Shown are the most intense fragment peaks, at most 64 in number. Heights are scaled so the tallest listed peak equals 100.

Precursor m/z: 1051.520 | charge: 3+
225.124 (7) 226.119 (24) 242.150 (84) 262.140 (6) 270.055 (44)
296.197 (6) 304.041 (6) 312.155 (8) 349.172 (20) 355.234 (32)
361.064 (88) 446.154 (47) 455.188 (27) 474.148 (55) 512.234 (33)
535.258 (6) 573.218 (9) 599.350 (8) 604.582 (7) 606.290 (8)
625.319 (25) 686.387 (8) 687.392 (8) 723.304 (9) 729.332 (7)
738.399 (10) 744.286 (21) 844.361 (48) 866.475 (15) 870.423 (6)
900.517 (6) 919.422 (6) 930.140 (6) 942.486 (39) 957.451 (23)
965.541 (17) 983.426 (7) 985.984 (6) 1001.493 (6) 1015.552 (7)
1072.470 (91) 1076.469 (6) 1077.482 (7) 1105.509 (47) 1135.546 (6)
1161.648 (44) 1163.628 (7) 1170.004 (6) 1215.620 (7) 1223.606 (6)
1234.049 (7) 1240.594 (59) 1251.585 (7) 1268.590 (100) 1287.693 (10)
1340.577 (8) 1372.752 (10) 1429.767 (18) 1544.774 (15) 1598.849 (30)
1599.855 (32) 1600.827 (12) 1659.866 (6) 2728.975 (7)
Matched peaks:
internal PQ	226.119
internal QI	242.150
y2	262.140
internal PVV	296.197
internal DPV	312.155
y3	349.172
internal QII	355.234
b4-NH3	455.188
y4	512.234
y5	625.319
b6	729.332
y6	738.399
b7	844.361
y7	866.475
y17(2+)	942.486
b8	957.451
y8	965.541
b9	1072.470
y10	1161.648
a11	1240.594
b11	1268.590
y12	1372.752
y13	1429.767
y14	1544.774
Assignment: DRAEWADIDPVPQNDGPNPVVQIIYSDK as its M+1 isotope, probable
Mods: none; Elemental formula: C139H211N37O47; Taxon: Homo sapiens; Measured neutral mass: 3151.538 Da (M+1 peak); Order taken from the database: D1-A6, P10-V11, P12-N14, P17-N18, P19-V20, D27-K28

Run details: Species: Homo sapiens. Recorded for this sample: material: colon mucosa biopsy (sigmoid); clinical group: healthy control; method: nanoLC C18, Q Exactive Plus, positive DDA, label-free. Proteolysis was carried out with trypsin. Ion dissociation was performed by HCD.